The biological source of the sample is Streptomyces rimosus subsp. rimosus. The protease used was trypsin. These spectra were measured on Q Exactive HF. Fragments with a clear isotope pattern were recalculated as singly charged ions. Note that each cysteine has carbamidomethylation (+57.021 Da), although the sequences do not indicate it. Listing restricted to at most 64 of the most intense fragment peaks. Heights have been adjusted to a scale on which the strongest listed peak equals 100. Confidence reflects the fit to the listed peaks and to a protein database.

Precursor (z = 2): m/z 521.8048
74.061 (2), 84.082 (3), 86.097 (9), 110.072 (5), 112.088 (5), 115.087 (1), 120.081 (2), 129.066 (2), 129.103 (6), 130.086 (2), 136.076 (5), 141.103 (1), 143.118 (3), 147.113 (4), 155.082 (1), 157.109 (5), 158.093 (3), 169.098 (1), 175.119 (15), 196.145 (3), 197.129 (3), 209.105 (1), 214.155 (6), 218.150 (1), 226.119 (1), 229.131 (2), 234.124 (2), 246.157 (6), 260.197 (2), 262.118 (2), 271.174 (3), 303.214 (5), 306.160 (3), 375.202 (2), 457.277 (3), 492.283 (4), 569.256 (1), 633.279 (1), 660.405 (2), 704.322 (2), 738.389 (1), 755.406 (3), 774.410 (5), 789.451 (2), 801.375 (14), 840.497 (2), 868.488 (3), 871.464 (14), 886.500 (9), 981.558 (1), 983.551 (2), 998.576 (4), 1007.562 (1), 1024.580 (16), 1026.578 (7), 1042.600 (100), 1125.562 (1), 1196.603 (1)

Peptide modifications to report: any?
None to report.

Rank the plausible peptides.
RPEVATTLR
Match confidence: confident

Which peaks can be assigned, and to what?
74.06 (imm. T), 86.10 (imm. L/I), 112.09 (imm. R-NH3), 157.11 (y1-H2O), 158.09 (y1-NH3), 175.12 (y1), 271.17 (y2-NH3), 660.41 (y6), 755.41 (b7), 789.45 (y7), 840.50 (a8), 868.49 (b8), 886.50 (y8), 1042.60 (precursor)